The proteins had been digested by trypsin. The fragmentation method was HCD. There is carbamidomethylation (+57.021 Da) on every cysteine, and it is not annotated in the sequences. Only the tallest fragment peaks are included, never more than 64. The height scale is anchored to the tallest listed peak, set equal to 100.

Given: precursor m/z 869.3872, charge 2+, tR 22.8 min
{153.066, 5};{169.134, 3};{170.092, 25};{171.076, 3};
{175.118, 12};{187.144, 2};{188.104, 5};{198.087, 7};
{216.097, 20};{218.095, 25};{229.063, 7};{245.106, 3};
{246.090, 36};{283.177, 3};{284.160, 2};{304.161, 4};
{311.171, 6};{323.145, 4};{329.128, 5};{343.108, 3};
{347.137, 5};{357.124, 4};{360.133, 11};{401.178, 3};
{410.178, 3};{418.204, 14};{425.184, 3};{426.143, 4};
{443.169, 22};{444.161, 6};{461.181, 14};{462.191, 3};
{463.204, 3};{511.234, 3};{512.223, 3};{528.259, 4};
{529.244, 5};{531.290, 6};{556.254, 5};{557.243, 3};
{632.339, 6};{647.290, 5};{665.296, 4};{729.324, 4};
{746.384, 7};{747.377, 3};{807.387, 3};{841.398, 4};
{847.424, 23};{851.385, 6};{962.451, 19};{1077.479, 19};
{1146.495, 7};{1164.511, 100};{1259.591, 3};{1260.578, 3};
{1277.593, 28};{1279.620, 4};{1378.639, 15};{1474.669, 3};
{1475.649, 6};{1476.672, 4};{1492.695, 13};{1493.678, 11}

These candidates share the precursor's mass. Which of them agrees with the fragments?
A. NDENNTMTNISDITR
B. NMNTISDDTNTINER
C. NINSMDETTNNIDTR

Answer B: NMNTISDDTNTINER. Match counts for b and y ions: 1 for A, 16 for B and 1 for C.

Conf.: very strong, 99%
Fragment ions: [(175.118, "y1"), (304.161, "y2"), (418.204, "y3"), (531.290, "y4"), (632.339, "y5"), (746.384, "y6"), (847.424, "y7"), (962.451, "y8"), (1077.479, "y9"), (1164.511, "y10"), (1277.593, "y11"), (1378.639, "y12"), (1492.695, "y13"), (246.090, "b2"), (360.133, "b3"), (461.181, "b4"), (401.178, "y3-NH3"), (1146.495, "y10-H2O"), (1259.591, "y11-H2O"), (1260.578, "y11-NH3"), (1474.669, "y13-H2O"), (1475.649, "y13-NH3"), (229.063, "b2-NH3"), (343.108, "b3-NH3"), (443.169, "b4-H2O"), (556.254, "b5-H2O"), (557.243, "b5-NH3"), (218.095, "a2"), (188.104, "internal-NT-CO"), (198.087, "internal-NT-H2O"), (216.097, "internal-NT"), (329.128, "internal-MNT-H2O"), (347.137, "internal-MNT")]